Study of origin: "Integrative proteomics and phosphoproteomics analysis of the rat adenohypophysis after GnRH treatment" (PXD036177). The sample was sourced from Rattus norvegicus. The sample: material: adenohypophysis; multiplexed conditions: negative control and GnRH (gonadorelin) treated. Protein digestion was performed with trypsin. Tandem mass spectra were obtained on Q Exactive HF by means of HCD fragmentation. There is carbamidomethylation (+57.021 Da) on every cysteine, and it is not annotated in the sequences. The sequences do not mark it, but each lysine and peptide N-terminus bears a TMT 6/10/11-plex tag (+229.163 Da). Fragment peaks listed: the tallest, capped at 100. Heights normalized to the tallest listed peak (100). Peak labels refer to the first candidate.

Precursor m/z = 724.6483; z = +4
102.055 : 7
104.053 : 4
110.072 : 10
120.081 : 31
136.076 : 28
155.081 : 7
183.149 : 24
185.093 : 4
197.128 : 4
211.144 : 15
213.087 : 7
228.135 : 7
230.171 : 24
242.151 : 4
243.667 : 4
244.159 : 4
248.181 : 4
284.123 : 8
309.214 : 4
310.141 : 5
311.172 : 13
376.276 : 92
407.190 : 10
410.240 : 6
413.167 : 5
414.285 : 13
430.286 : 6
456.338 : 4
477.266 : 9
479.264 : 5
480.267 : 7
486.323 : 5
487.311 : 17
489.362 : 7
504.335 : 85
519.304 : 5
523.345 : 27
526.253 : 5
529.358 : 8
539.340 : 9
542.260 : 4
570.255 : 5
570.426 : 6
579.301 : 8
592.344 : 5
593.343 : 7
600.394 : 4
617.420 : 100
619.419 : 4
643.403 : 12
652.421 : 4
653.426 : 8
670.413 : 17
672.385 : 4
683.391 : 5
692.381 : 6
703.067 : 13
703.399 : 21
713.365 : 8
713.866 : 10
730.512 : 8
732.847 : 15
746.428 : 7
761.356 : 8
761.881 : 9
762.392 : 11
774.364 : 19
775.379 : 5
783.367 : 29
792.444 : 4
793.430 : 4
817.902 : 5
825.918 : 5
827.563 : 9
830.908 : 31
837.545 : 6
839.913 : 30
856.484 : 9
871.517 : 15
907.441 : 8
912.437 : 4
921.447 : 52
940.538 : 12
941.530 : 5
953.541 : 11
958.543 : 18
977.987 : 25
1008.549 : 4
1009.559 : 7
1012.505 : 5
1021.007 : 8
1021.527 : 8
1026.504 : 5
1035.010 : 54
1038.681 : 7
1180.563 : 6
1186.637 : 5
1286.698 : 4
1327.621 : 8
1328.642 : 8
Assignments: 376.276 (y1), 504.335 (y2), 617.420 (y3), 309.214 (y3^2+), 730.512 (y4), 827.563 (y5), 414.285 (y5^2+), 579.301 (b3), 692.381 (b4), 793.430 (b5), 1180.563 (b8), 1327.621 (b9), 732.847 (b10^2+), 783.367 (b11^2+), 839.913 (b12^2+), 921.447 (b13^2+), 977.987 (b14^2+), 1035.010 (b15^2+), 486.323 (y2-H2O), 487.311 (y2-NH3), 244.159 (y2-NH3^2+), 600.394 (y3-NH3), 774.364 (b11-H2O^2+), 830.908 (b12-H2O^2+), 912.437 (b13-H2O^2+), 1026.504 (b15-NH3^2+), 183.149 (internal-PL-CO), 211.144 (internal-PL), 228.135 (internal-LN), 242.151 (internal-LQ), 102.055 (imm. E), 110.072 (imm. H), 120.081 (imm. F), 136.076 (imm. Y), 230.171 (whole tag)
Suggested sequence: FSDLTEEEFHTIYLNPLLQK, probability 99%
Molecular formula: C129[13C]8H209N27[15N]2O39
Monoisotopic mass: 2894.5472 Da
Matched intensity: 61%
Cleavages seen: 15 of 19
Protein's organism: Rattus norvegicus
Order not shown by the fragments: F1-D3